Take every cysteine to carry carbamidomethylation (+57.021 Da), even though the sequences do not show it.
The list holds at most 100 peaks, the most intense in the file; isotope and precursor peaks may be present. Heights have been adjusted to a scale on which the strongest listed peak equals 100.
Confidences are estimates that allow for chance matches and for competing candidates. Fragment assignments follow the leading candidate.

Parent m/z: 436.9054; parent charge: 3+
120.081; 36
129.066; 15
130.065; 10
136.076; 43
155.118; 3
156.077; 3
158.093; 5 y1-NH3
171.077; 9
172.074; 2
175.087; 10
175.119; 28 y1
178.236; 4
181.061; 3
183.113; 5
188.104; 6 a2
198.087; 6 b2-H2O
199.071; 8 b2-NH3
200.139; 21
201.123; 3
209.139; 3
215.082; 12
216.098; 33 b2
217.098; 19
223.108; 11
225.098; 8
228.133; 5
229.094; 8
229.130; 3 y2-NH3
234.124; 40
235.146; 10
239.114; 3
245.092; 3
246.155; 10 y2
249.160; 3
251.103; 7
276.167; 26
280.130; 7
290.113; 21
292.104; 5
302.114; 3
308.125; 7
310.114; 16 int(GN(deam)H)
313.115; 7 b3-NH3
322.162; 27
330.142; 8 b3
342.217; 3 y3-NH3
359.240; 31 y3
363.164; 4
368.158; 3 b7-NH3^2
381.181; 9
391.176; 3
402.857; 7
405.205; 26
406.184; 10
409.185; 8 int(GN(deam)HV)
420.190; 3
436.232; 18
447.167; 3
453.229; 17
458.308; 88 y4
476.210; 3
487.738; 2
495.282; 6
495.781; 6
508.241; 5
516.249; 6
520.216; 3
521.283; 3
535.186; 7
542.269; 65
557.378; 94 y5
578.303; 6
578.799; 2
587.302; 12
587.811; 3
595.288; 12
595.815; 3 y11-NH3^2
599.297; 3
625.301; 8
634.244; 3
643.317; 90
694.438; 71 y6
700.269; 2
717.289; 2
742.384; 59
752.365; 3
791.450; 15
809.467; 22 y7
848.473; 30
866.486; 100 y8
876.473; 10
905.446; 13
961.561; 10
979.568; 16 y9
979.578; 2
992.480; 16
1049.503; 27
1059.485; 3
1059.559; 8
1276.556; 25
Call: TNNLGN(deam)HVVIAR (99%)
Molecular formula: C55H93N19O18
Monoisotopic mass: 1307.6946 Da
Precursor error: -0.2 ppm
Intensity explained: 37%
Bonds covered: 10 of 11
Measured neutral mass: 1307.694 Da

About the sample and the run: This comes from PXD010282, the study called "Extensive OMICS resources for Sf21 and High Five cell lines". The study's record names Spodoptera frugiperda and Trichoplusia ni. The sample: strain: High Five; material: cells; extract: tryptic peptides, high pH reversed-phase prefractionated; method: MaxQuant Andromeda peak list, HCD FTMS. Cleaved with trypsin. These are deconvoluted peaks, so an ion of higher charge, the precursor included, can appear at its 1+ m/z.